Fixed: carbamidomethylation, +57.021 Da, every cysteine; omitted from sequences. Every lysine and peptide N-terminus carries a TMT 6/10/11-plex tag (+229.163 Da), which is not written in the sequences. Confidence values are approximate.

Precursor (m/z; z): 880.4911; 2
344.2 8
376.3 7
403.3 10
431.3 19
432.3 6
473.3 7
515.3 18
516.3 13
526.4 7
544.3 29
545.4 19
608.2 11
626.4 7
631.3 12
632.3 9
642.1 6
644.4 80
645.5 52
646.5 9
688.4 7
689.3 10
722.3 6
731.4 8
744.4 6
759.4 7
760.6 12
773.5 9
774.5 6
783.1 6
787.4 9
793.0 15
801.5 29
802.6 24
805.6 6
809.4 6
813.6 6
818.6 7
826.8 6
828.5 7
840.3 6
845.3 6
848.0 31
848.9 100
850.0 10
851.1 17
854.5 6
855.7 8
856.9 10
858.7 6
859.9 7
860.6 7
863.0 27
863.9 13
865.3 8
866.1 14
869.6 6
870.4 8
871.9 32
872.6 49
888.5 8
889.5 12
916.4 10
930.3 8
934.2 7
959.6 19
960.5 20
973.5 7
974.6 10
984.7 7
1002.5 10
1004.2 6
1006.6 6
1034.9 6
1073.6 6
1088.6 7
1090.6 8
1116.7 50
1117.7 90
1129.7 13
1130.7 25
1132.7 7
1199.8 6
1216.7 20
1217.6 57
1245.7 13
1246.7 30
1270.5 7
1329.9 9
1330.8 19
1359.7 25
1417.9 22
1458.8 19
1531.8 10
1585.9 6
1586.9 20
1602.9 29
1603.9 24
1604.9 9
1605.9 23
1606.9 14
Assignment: NSLSGLSIDEIVQR
Assignment confidence: almost certain, 99%
Modifications: only the fixed ones
Formula: C72[13C]4H131N20[15N]O26
Intensity explained: 32%
Backbone bonds with an ion: 11 of 13
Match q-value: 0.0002
Protein: E3 ubiquitin-protein ligase TTC3 (TTC3, P53804)
Location: 1876-1889
Taxon: Homo sapiens
Peak annotations: 644.4 y5, 1116.7 b9, 872.6 y7, 871.9 p-H2O++, 801.5 b6, 544.3 b3, 1216.7 y11, 959.6 y8, 1330.8 a11, 431.3 b2, 515.3 y4, 1245.7 b10, 1129.7 y10, 631.3 b4, 403.3 a2, 773.5 a6, 1329.9 y12, 344.2 b1, 888.5 b7, 688.4 b5, 984.7 b8-NH3, 860.6 a7, 759.4 y6, 626.4 y5-H2O, 526.4 b3-H2O, 854.5 y7-H2O, 1199.8 y11-NH3, 1585.9 b13, 432.3 b2 isotope

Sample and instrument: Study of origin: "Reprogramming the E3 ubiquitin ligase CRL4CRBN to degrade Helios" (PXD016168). Source species: Homo sapiens. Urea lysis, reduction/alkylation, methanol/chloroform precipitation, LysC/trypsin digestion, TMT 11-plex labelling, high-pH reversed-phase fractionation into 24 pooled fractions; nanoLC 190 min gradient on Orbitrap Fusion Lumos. Experimental condition: run type: fraction series; strain: Jurkat; material: cells; health: T-cell acute lymphoblastic leukemia cell line; time: 4 hours; tmt channels: vehicle (DMSO) x3, ALV1 1 µM, ALV2 1 µM; fraction: 24. Protein digestion was performed with trypsin. Spectra were recorded on Orbitrap Fusion Lumos using CID fragmentation. Low-resolution MS/MS; allow 0.5 m/z on fragment masses.